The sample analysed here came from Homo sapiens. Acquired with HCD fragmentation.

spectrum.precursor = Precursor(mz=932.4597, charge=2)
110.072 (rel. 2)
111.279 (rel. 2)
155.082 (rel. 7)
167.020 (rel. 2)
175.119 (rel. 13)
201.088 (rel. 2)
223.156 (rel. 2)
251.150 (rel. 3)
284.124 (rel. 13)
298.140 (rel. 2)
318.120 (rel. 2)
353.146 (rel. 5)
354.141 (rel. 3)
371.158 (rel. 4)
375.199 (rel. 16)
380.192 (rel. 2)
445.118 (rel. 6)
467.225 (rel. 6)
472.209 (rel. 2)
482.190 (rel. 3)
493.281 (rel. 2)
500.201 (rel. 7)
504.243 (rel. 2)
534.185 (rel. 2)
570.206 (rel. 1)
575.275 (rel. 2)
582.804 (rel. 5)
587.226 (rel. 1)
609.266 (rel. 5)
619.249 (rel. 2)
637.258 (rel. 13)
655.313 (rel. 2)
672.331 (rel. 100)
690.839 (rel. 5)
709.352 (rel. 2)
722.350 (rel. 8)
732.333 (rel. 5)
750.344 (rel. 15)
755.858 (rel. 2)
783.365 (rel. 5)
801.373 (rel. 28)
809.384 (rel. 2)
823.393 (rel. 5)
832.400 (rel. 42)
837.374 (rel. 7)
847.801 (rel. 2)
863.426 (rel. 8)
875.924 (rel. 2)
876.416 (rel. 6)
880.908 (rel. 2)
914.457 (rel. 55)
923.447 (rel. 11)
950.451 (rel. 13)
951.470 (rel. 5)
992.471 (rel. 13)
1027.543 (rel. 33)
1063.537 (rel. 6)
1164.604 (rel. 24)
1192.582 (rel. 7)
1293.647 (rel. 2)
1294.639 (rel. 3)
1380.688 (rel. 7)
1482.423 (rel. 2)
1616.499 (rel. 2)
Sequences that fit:
* LSPGESEHLLEPAEAER - 99%
Modifications: none
Formula: C79H126N22O30
Calculated monoisotopic mass: 1862.9010 Da
Precursor error: +2.1 ppm
Explained intensity: 81%
Measured neutral mass: 1862.905 Da
Peak identities:
175.119  y_1
375.199  y_3
504.243  y_4
575.275  y_5
672.331  y_6
801.373  y_7
914.457  y_8
1027.543  y_9
1164.604  y_10
582.804  y_10^2
1293.647  y_11
1380.688  y_12
690.839  y_12^2
832.400  y_15^2
875.924  y_16^2
837.374  b_8
950.451  b_9
1063.537  b_10
1192.582  b_11
655.313  y_6-17
783.365  y_7-18
823.393  y_15-18^2
809.384  a_8
923.447  parent-18^2
155.082  internal-PG
201.088  internal-AE
223.156  internal-HL-28
251.150  internal-HL
284.124  internal-PGE
298.140  internal-EPA
354.141  internal-SEH
371.158  internal-SPGE
380.192  internal-EHL
467.225  internal-SEHL
500.201  internal-PGESE
637.258  internal-PGESEH
110.072  immonium H
1294.639  y_11 isotope